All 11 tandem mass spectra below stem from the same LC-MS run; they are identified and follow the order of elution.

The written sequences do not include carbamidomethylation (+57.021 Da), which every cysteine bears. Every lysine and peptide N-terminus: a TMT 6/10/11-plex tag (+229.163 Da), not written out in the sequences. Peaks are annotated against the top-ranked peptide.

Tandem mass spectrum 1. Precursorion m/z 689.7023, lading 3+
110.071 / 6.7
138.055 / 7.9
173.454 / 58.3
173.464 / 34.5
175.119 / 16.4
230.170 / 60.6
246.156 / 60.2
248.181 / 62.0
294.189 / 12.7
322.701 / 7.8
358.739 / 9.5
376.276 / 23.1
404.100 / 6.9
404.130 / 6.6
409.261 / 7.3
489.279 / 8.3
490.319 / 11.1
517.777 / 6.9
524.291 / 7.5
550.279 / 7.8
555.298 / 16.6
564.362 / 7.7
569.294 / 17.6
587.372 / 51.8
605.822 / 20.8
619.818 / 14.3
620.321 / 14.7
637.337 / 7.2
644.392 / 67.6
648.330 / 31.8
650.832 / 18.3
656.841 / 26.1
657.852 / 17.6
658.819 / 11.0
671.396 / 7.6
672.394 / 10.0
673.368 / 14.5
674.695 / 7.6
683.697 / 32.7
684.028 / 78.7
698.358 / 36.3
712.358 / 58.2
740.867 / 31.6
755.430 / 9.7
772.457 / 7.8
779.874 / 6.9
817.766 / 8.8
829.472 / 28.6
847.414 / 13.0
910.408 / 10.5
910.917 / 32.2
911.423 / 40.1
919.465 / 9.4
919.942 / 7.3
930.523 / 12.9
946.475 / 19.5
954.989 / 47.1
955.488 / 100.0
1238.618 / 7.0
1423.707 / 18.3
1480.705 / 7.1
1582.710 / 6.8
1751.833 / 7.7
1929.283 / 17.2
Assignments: 684.028 p-NH3+++, 644.392 y4+, 230.170 tag ion, 712.358 b8++, 587.372 y3+, 683.697 p-H2O+++, 648.330 b7++, 740.867 b9++, 829.472 y6+, 376.276 y1+, 1423.707 b8+, 569.294 b5++, 620.321 b6++ iso1, 619.818 b6++, 930.523 y7+, 294.189 y3++, 490.319 y2+, 755.430 y5-NH3+, 358.739 b2++, 489.279 b4++, 772.457 y5+, 322.701 y4++, 409.261 b3++, 1238.618 b6+
Sequences that fit:
* KETCCTGQGPNK	0.99

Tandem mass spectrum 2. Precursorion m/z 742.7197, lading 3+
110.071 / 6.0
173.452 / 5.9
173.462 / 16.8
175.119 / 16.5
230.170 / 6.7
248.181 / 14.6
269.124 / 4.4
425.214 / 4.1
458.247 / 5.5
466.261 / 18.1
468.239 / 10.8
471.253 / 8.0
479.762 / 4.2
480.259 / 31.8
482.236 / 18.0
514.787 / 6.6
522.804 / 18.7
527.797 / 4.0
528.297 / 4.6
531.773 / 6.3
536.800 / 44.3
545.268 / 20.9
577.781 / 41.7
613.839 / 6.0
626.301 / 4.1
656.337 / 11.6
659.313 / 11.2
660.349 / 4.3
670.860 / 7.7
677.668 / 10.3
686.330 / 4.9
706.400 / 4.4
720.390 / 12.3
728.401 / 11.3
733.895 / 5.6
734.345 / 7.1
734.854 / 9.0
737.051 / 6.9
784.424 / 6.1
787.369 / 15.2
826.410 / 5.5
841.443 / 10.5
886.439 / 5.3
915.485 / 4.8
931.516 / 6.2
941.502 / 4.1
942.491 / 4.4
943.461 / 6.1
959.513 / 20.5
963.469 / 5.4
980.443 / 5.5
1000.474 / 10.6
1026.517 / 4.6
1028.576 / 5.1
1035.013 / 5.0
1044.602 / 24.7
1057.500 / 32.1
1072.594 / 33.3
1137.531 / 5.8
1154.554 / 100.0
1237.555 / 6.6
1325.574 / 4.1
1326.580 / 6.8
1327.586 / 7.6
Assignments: 1154.554 y12+, 536.800 b8++, 577.781 y12++, 1072.594 b8+, 1057.500 y11+, 480.259 b7++, 1044.602 a8+, 545.268 y5+, 959.513 b7+, 175.119 y1+, 787.369 y7+, 720.390 b13++, 659.313 y6+, 1000.474 y10+, 841.443 b15++, 471.253 b7-H2O++, 670.860 b12++, 230.170 tag ion, 931.516 a7+, 943.461 y9+, 784.424 b14++, 613.839 b10++, 1137.531 y12-NH3+, 886.439 y8+, 1026.517 b19++, 528.297 b8-H2O++ iso1, 269.124 PGGG internal, 942.491 b7-NH3+, 941.502 b7-H2O+, 527.797 b8-H2O++
Sequences that fit:
* RNPSSSTLPGGGVQNPSADR	0.99

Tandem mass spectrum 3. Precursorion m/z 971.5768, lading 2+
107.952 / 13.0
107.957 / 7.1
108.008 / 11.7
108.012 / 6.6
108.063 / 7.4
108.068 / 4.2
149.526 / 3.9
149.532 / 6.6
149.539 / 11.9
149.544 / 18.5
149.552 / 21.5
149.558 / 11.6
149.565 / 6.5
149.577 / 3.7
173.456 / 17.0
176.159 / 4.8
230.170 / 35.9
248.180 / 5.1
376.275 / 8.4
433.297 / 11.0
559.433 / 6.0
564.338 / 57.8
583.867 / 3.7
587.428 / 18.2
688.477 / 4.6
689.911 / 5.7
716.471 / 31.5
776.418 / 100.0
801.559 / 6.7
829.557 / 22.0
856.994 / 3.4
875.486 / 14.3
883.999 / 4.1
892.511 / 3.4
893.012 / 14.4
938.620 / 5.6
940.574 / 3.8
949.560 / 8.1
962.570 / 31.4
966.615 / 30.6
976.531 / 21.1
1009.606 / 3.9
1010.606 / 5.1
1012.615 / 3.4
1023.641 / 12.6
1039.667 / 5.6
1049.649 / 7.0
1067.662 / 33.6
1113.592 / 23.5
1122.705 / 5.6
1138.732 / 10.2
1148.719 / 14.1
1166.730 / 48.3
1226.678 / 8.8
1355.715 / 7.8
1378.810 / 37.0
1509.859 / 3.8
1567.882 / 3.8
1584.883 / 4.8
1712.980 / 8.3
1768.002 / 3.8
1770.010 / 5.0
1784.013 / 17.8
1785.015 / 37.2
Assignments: 776.418 y5+, 564.338 y3+, 1166.730 b6+, 1378.810 b8+, 230.170 tag ion, 1067.662 b5+, 716.471 b2+, 962.570 p-H2O++, 966.615 b4+, 1113.592 y8+, 829.557 b3+, 976.531 y7+, 587.428 b1+, 875.486 y6+, 1148.719 b6-H2O+, 433.297 y2+, 1138.732 a6+, 1226.678 y9+, 376.275 y1+, 1355.715 y10+, 1049.649 b5-H2O+, 801.559 a3+, 559.433 a1+, 689.911 b8++, 938.620 a4+, 1039.667 a5+, 688.477 a2+, 1509.859 b9+, 583.867 b6++
Sequences that fit:
* KEIHTVPDMGK	0.99

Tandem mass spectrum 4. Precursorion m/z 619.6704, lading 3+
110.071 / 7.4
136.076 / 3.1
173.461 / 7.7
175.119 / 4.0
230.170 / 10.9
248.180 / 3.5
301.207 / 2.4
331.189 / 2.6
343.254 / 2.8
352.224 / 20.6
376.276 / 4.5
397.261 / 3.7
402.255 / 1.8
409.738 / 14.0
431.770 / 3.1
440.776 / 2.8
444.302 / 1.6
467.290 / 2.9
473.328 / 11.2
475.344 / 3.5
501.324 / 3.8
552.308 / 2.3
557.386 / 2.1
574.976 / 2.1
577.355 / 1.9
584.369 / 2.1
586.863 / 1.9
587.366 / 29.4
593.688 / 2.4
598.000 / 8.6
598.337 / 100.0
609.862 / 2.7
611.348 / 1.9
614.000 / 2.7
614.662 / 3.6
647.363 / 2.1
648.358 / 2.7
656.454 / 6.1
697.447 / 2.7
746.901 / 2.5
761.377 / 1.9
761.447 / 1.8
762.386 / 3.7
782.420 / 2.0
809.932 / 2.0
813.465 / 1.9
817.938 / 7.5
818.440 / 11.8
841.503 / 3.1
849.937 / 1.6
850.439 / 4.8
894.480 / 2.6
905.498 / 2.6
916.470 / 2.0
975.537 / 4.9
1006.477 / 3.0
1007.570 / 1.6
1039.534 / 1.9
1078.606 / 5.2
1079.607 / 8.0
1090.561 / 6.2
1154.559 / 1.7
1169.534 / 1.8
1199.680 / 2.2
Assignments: 598.337 p-CH4SO+++, 352.224 y4++, 409.738 y5++, 473.328 a3+, 230.170 tag ion, 1090.561 b8-CH4SO+, 975.537 b7-CH4SO+, 175.119 y1+, 501.324 b3+, 136.076 imm(Y), 697.447 b5-CH4SO+, 648.358 b4+, 614.000 p-NH3+++, 301.207 b1+, 916.470 y6-NH3+, 1039.534 b7+, 761.447 b5+, 402.255 b2+, 1154.559 b8+
Sequences that fit:
* ATVM(+15.99)LYDDGNKR	0.99

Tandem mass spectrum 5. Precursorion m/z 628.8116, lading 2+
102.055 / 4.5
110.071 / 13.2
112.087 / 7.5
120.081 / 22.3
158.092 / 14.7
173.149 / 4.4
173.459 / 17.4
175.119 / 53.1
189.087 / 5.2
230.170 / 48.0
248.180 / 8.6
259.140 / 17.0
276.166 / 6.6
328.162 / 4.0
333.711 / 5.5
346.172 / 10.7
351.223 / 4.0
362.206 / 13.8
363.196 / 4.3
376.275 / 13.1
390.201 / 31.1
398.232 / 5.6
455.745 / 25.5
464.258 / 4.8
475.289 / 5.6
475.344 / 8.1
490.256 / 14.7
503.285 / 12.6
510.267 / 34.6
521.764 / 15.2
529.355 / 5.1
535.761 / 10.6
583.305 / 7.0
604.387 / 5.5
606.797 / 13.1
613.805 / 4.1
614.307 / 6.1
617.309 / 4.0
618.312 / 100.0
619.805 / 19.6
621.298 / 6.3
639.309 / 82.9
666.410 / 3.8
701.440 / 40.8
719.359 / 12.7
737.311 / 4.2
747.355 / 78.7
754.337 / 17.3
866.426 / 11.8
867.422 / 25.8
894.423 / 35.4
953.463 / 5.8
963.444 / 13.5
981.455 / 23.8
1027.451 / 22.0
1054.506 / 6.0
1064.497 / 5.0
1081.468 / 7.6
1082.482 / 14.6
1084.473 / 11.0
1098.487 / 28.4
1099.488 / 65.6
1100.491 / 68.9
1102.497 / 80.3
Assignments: 618.312 b3+, 639.309 y5+, 747.355 b4+, 175.119 y1+, 230.170 tag ion, 894.423 b5+, 510.267 y4+, 390.201 b1+, 867.422 y7+, 981.455 b6+, 120.081 imm(F), 619.805 p-H2O++, 754.337 y6+, 259.140 y2-NH3+, 158.092 y1-NH3+, 362.206 a1+, 963.444 b6-H2O+, 719.359 a4+, 503.285 b2+, 866.426 a5+, 346.172 y3-NH3+, 112.087 imm(R-NH3), 276.166 y2+, 621.298 y5-H2O+, 953.463 a6+, 475.289 a2+, 189.087 ST internal, 1064.497 b7-H2O+, 102.055 imm(E), 363.196 y3+, 737.311 y6-NH3+
Sequences that fit:
* CIDEFSTR	0.99

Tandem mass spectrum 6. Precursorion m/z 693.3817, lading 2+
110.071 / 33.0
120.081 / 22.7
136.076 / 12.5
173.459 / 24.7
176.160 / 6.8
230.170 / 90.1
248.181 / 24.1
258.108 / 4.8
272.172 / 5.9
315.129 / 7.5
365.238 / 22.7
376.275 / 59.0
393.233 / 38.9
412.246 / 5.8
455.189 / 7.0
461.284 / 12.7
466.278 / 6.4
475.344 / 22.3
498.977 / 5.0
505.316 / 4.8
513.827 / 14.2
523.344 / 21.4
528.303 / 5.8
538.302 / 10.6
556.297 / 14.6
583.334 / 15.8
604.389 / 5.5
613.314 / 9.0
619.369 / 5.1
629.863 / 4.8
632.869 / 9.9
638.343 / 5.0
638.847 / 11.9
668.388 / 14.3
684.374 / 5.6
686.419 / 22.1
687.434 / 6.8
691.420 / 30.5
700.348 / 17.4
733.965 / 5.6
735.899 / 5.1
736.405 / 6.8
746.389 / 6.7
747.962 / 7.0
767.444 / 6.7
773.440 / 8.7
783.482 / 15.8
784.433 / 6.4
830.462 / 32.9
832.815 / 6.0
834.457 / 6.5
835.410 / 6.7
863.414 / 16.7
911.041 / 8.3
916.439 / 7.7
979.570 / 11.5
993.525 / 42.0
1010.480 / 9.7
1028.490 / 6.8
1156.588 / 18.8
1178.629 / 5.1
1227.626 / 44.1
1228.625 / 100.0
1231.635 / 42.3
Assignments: 230.170 tag ion, 376.275 y1+, 993.525 y6+, 393.233 b1+, 830.462 y5+, 120.081 imm(F), 365.238 a1+, 523.344 y2+, 700.348 b4+, 863.414 b5+, 556.297 b2+, 136.076 imm(Y), 1010.480 b6+, 613.314 b3+, 773.440 y4+, 528.303 a2+, 684.374 p-H2O++
Sequences that fit:
* YYGSYFK	0.99

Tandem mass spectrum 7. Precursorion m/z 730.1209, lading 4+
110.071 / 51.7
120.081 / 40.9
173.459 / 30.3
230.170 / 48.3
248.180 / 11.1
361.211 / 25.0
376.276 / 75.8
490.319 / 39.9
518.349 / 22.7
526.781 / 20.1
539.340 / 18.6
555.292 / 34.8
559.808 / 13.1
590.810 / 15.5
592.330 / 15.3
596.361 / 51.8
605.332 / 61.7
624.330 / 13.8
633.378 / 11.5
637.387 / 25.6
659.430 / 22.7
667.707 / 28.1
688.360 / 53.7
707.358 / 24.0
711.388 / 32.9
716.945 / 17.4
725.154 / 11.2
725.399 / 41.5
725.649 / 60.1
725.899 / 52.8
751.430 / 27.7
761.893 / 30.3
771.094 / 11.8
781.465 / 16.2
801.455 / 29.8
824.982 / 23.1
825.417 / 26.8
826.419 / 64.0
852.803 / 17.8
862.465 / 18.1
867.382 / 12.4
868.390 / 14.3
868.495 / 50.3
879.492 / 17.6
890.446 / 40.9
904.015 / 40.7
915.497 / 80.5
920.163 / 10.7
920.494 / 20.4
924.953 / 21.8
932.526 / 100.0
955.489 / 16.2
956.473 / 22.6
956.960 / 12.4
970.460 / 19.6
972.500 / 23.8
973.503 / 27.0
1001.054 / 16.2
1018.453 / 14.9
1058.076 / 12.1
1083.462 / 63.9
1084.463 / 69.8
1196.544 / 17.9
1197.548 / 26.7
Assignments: 376.276 y1+, 826.419 b10++, 688.360 b8++, 230.170 tag ion, 120.081 imm(F), 890.446 b11++, 490.319 y2+, 761.893 b9++, 751.430 y4+, 637.387 y3+, 970.460 b12++, 862.465 y5-NH3+, 879.492 y5+, 624.330 b7++, 559.808 b6++
Sequences that fit:
* ADETKDEQFEQCVQNFNK	0.99
Likely co-fragmented peptide: MPFPVNHGASSEDTLLKDAAK [z=4] - 518.349 y3+, 605.332 b3+, 633.378 y4+, 801.455 b5+, 915.497 b6+

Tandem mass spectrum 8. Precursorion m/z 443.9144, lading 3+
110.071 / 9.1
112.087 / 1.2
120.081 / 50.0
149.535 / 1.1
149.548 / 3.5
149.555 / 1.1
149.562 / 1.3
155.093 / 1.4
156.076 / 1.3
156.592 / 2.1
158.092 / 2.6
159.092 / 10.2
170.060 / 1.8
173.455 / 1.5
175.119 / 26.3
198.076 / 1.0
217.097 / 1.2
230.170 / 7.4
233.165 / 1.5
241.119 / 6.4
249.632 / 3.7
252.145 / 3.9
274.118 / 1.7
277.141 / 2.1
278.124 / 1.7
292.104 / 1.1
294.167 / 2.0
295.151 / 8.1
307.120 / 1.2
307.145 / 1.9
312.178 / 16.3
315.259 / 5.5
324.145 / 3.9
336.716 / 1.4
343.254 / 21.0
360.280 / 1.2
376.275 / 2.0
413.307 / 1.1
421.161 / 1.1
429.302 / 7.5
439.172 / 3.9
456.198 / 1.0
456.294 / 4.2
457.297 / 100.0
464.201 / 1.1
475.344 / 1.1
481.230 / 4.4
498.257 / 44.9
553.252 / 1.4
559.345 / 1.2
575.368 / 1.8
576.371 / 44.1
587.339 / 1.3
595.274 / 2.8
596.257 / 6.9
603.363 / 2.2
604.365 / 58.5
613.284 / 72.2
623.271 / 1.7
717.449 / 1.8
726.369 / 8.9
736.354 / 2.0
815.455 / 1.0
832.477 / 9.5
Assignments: 457.297 b2+, 613.284 y4+, 604.365 b3+, 120.081 imm(F), 498.257 y3+, 576.371 a3+, 175.119 y1+, 343.254 b1+, 312.178 y2+, 159.092 imm(W), 832.477 b5+, 110.071 imm(H), 726.369 y5+, 295.151 y2-NH3+, 429.302 a2+, 230.170 tag ion, 596.257 y4-NH3+, 241.119 y3-NH3++, 315.259 a1+, 481.230 y3-NH3+, 439.172 DWH internal, 324.145 WH internal, 249.632 y3++, 595.274 y4-H2O+, 158.092 y1-NH3+, 156.592 y2++, 294.167 y2-H2O+, 307.145 y4++, 717.449 b4+, 587.339 b3-NH3+, 112.087 imm(R-NH3), 815.455 b5-NH3+
Sequences that fit:
* LNFIDWHR	0.99

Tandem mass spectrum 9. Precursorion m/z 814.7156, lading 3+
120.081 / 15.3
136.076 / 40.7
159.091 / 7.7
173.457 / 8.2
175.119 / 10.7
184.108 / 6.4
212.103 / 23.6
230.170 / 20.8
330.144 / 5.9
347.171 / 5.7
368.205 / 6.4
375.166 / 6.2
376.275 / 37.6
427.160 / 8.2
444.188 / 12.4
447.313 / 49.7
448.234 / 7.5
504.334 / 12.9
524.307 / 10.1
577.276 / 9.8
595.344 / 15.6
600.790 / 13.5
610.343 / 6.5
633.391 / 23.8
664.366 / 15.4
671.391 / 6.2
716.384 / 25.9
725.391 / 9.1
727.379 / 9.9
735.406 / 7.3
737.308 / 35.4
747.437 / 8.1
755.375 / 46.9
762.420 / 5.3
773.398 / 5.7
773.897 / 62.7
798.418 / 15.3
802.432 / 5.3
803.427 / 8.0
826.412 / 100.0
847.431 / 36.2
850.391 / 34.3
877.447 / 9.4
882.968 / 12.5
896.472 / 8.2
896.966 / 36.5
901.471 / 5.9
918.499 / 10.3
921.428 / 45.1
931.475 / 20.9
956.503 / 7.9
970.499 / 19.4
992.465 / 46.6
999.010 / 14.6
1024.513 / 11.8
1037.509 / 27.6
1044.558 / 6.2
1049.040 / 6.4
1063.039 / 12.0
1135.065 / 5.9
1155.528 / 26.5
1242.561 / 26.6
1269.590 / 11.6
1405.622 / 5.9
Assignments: 826.412 b5+, 755.375 b4+, 992.465 y8+, 921.428 y7+, 136.076 imm(Y), 737.308 y5+, 850.391 y6+, 1037.509 b7+, 1242.561 y10+, 1155.528 y9+, 212.103 PN internal, 230.170 tag ion, 595.344 b3+, 798.418 a5+, 120.081 imm(F), 1269.590 b9-H2O+, 175.119 y1+, 524.307 b2+, 727.379 a4+, 577.276 y4+, 448.234 y3+, 184.108 PN-CO internal, 375.166 PNY internal, 1405.622 y11+
Sequences that fit:
* FFACAPNYSYAALCECLR	0.99

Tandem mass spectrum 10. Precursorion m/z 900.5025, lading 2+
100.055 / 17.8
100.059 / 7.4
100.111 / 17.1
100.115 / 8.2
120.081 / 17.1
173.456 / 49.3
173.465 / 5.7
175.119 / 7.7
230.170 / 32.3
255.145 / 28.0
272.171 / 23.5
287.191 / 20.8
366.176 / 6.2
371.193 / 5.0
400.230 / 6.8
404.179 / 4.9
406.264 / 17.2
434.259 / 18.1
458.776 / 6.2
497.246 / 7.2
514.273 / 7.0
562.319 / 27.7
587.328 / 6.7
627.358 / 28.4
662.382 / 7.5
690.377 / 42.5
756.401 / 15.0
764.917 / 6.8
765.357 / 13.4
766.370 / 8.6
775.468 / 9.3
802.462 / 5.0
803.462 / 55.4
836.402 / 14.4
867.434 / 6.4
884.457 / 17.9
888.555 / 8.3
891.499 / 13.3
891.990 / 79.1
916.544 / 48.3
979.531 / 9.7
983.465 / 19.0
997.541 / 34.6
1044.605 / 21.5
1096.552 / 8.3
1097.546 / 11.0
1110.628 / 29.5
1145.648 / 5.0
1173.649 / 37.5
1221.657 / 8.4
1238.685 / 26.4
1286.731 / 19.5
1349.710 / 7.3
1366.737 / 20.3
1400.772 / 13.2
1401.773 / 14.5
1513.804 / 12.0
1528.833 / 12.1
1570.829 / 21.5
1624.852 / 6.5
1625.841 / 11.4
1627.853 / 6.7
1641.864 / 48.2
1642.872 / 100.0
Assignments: 891.990 p-NH3++, 803.462 b5+, 916.544 b6+, 690.377 b4+, 1173.649 b8+, 997.541 y8+, 230.170 tag ion, 1110.628 y9+, 627.358 y5+, 255.145 y2-NH3+, 562.319 b3+, 1238.685 y10+, 272.171 y2+, 1044.605 b7+, 287.191 b1+, 1366.737 y11+, 1286.731 b9+, 434.259 b2+, 884.457 y7+, 406.264 a2+, 120.081 imm(F), 756.401 y6+, 1401.773 b10+ iso1, 891.499 p-H2O++, 1400.772 b10+, 1528.833 b11+, 1513.804 y12+, 979.531 y8-H2O+, 775.468 a5+, 1221.657 y10-NH3+, 888.555 a6+, 175.119 y1+, 662.382 a4+, 1349.710 y11-NH3+, 497.246 y4-NH3+, 514.273 y4+, 400.230 y3+, 867.434 y7-NH3+, 1145.648 a8+, 371.193 LQE internal
Sequences that fit:
* GFQQLLQELNQPR	0.99
Likely co-fragmented peptide: EYQDAFLFNELKGETMDTS [z=3] - 765.357 b4+, 836.402 b5+, 983.465 b6+, 1096.552 b7+

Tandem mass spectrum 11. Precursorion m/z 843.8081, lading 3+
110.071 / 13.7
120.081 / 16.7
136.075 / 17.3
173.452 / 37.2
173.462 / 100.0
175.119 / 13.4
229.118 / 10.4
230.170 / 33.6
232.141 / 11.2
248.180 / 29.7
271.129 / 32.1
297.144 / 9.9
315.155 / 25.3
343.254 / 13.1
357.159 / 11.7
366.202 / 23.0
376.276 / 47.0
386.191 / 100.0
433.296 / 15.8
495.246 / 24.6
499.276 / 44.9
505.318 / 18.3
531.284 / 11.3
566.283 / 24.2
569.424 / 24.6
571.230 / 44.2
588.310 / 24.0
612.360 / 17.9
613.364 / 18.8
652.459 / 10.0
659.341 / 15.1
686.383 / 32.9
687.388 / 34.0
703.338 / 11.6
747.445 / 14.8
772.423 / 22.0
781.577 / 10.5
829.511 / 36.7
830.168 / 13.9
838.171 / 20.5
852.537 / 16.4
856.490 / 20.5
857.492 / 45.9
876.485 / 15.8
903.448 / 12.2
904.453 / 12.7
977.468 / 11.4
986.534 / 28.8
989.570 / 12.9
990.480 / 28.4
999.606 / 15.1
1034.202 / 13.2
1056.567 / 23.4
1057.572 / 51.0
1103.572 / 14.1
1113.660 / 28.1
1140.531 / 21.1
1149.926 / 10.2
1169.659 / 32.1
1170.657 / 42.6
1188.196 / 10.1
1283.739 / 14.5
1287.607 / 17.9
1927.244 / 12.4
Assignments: 376.276 y1+, 1170.657 y8-H2O+, 230.170 tag ion, 1113.660 b8+, 569.424 b3+, 505.318 y2+, 120.081 imm(F), 852.537 b6+, 876.485 y5+, 999.606 b7+, 747.445 y4+, 343.254 b1+, 989.570 y6+
Sequences that fit:
* ILLPEGFNPMQALEELEK	0.99

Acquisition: The sample derives from Homo sapiens. The protein sample was treated with trypsin for digestion. Instrument: Orbitrap Fusion, HCD.